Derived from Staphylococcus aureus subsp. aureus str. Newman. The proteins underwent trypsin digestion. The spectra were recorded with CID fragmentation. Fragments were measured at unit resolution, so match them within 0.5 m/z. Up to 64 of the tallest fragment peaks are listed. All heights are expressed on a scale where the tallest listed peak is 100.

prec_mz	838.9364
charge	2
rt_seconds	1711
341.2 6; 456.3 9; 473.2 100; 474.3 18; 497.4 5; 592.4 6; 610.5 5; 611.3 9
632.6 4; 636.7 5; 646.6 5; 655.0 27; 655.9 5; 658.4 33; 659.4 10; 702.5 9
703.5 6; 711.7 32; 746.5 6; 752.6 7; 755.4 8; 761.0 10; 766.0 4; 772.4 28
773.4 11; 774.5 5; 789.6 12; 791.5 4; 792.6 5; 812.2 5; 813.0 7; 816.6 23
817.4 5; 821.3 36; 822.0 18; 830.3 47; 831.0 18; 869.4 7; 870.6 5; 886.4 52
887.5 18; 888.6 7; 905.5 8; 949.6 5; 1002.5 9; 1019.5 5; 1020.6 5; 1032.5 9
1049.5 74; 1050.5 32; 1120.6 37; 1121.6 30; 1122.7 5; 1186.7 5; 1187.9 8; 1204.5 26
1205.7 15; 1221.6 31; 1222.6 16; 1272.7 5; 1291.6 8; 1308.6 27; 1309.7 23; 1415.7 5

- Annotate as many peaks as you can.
  a4 = 341.2; b5 = 456.3; y4 = 473.2; y4 13C = 474.3; b7-H2O = 610.5; y10 2+ or b7-NH3 = 611.3; y11 2+ = 655.0; y5 = 658.4; y5 13C = 659.4; y12-H2O 2+ = 702.5; y12 2+ = 711.7; y6-NH3 = 755.4; y13 2+ = 761.0; y6 = 772.4; y14 2+ = 789.6; b8 = 791.5; p-H2O 2+ = 830.3; y7-NH3 = 869.4; y7-NH3 13C = 870.6; y7 = 886.4; y7 13C = 887.5; b9 = 905.5; b10-NH3 = 1002.5; b10 = 1019.5; y8-NH3 = 1032.5; y8 = 1049.5; y8 13C = 1050.5; y9 = 1120.6; y9 13C = 1121.6; b11-H2O = 1186.7; b11 or y10-NH3 = 1204.5; y10 = 1221.6; y10 13C = 1222.6; y11-NH3 = 1291.6; y11 = 1308.6; y11 13C = 1309.7; b13 = 1415.7

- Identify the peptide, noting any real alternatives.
  1. VGVLSTAYNNK(+57.02)PNSR, probability 0.90

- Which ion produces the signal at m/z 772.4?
  The signal at m/z 772.4 is annotated y6: the last 6 residues (NKPNSR), charge 1+.